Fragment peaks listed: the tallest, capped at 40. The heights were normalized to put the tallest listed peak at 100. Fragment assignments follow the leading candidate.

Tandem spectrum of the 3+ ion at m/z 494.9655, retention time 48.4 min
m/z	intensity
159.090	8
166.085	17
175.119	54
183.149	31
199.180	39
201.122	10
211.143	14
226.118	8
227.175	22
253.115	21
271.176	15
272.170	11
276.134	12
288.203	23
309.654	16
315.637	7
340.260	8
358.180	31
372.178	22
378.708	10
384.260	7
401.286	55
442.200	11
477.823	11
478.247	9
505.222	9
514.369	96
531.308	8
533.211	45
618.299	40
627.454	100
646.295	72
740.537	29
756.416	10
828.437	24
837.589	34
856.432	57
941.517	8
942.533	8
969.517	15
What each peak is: 175.119 y1 +R; 288.203 y2 +L; 401.286 y3 +I; 514.369 y4 +I; 627.454 y5 +I; 740.537 y6 +L; 837.589 y7 +P; 533.211 b4; 646.295 b5 +L; 372.178 b6²⁺ +P; 856.432 b7 +L; 969.517 b8 +I; 271.176 y2-NH3; 384.260 y3-NH3; 618.299 a5; 828.437 a7; 941.517 a8; 183.149 LP-CO internal; 199.180 LI-CO internal; 211.143 LP internal; 227.175 LI internal; 340.260 LII internal
Match: SREC[Carbamidomethyl]LPLIIILR
Conf.: 0.99
Monoisotopic mass: 1481.8752 Da
Explained intensity: 79%
Bond coverage: 8 of 11
Precursor neutral mass: 1481.875 Da

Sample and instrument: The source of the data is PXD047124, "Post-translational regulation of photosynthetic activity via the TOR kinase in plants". Sample origin: Nicotiana benthamiana. Recorded for this sample: material: leaf; treatment: biotin labelling; time: 2 h; extract: streptavidin enrichment of biotinylated proteins. Cleavage enzyme: trypsin. Recorded with HCD fragmentation (instrument: Q Exactive).